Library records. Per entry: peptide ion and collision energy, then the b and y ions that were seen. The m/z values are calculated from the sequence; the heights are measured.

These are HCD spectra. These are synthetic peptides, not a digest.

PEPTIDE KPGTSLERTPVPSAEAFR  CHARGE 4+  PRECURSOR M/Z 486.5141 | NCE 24
175.1190 | 3 y1
297.1557 | 2 y5++
322.1874 | 4 y2
356.5330 | 1 b10+++
389.1981 | 37 y7++
393.2245 | 13 y3
450.9174 | 1 b13+++
471.2562 | 2 b5
485.7694 | 15 b9++
522.2671 | 15 y4
534.2958 | 4 b10++
583.8300 | 100 b11++
584.3402 | 59 b6
593.3042 | 12 y5
675.8724 | 11 b13++
680.3362 | 12 y6
711.3910 | 10 b14++
775.9123 | 2 b15++
777.3890 | 11 y7

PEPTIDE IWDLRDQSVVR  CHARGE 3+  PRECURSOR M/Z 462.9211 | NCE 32
175.1190 | 13 y1
274.1874 | 2 y2
300.1707 | 3 b2
430.2408 | 3 y7++
460.2878 | 3 y4
486.7829 | 100 y8++
544.2964 | 70 y9++
588.3464 | 7 y5
637.3360 | 80 y10++
703.3734 | 5 y6

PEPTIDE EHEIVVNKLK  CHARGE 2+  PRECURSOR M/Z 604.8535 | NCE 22
147.1128 | 21 y1
260.1969 | 14 y2
267.1088 | 89 b2
388.2918 | 3 y3
396.1514 | 49 b3
502.3347 | 21 y4
509.2354 | 30 b4
531.8007 | 20 b9++
540.3322 | 70 y9++
601.4032 | 43 y5
608.3038 | 21 b5
700.4716 | 59 y6
707.3723 | 13 b6
813.5557 | 61 y7
821.4152 | 5 b7
942.5983 | 100 y8
949.5101 | 10 b8
1062.5942 | 16 b9

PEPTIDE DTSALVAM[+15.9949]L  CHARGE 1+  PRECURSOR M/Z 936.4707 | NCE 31
217.0819 | 9 b2
279.1373 | 40 y2
304.1139 | 7 b3
350.1744 | 41 y3
375.1510 | 74 b4
449.2428 | 17 y4
488.2351 | 100 b5
562.3269 | 6 y5
587.3035 | 34 b6
633.3640 | 2 y6
658.3406 | 23 b7
805.3760 | 5 b8

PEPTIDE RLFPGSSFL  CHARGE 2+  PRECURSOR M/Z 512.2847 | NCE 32
132.1019 | 33 y1
257.6605 | 5 b4++
270.1924 | 5 b2
279.1703 | 28 y2
286.1712 | 10 b5++
417.2609 | 50 b3
571.3351 | 18 b5
607.3086 | 12 y6
658.3671 | 21 b6
745.3992 | 100 b7
892.4676 | 37 b8